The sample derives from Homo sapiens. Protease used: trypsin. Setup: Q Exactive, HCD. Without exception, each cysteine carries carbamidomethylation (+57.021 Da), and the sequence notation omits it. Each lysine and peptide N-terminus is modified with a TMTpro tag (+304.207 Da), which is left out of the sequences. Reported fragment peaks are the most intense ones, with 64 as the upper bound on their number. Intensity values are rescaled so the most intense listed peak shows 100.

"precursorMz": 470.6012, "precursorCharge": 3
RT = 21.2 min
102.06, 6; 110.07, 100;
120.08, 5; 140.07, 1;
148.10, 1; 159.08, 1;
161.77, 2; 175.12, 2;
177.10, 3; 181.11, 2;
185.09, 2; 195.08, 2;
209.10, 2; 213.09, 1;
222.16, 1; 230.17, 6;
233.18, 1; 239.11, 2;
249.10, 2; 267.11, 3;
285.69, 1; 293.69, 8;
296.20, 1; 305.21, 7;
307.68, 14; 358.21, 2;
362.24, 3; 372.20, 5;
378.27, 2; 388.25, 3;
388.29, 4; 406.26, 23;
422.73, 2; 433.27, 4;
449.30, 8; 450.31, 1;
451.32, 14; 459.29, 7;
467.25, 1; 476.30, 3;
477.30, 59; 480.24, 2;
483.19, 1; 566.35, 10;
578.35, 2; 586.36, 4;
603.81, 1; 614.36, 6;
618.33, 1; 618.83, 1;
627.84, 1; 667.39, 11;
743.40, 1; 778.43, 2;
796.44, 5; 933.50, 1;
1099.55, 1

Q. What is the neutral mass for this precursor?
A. The calculation (m/z − 1.00728) × 3 returns 1408.782 Da.

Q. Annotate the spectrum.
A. y1 = 451.32, y2 = 566.35, y3 = 667.39, y4 = 796.44, y5 = 933.50, y5^2 = 467.25, b1 = 406.26, b2 = 477.30, b3 = 614.36, b3^2 = 307.68, b4 = 743.40, b4^2 = 372.20, b5^2 = 422.73, b6^2 = 480.24, y4-H2O = 778.43, b2-H2O = 459.29, a1 = 378.27, a2 = 449.30, a3 = 586.36, int. AH-CO = 181.11, int. AH = 209.10, int. HE-CO = 239.11, int. HE-H2O = 249.10, int. HE = 267.11, int. HETD = 483.19, imm. E = 102.06, imm. H = 110.07, tag ion = 305.21

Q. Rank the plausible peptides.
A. TAHETDK
Match confidence: firm, 99%
Runners-up: nothing close

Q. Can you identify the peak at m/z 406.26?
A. m/z 406.26 is assigned as b1, that is, the first residue (T), charge 1+.

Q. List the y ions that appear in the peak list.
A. y1, y2, y3, y4 and y5.

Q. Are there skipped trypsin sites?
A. No missed cleavages.